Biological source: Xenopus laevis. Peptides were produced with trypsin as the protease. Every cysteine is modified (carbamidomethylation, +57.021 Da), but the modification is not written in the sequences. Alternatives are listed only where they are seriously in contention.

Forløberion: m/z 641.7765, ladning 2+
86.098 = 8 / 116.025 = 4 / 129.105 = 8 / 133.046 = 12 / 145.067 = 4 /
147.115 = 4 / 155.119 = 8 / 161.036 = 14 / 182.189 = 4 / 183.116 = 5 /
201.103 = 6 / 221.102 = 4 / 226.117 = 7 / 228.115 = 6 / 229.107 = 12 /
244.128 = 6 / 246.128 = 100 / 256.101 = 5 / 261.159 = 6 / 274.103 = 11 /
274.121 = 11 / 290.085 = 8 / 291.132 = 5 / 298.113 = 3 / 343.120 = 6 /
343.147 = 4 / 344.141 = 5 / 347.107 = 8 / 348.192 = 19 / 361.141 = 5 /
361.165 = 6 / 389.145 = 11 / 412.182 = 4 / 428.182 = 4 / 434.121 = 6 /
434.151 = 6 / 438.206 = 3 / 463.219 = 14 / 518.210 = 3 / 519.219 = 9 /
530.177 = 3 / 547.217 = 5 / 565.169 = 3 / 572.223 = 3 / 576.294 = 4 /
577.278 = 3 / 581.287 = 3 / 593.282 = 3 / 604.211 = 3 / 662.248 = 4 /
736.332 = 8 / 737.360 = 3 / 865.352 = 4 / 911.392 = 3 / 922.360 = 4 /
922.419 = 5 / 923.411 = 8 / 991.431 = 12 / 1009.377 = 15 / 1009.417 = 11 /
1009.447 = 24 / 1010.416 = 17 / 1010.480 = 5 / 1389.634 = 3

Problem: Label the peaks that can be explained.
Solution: 147.115 = y1 | 261.159 = y2 | 348.192 = y3 | 463.219 = y4 | 576.294 = y5 | 736.332 = y6 | 865.352 = y7 | 922.419 = y8 | 1009.417 = y9 | 274.121 = b2 | 361.165 = b3 | 547.217 = b5 | 129.105 = y1-H2O | 244.128 = y2-NH3 | 991.431 = y9-H2O | 256.101 = b2-H2O | 343.147 = b3-H2O | 133.046 = a1 | 246.128 = a2 | 519.219 = a5 | 274.103 = int(SGE) | 290.085 = int(EC) | 347.107 = int(GEC) | 389.145 = int(CID) | 86.098 = imm. L/I

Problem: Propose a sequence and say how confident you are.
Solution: CISGECIDSNK
Probability correct: 99%
Also possible: nothing close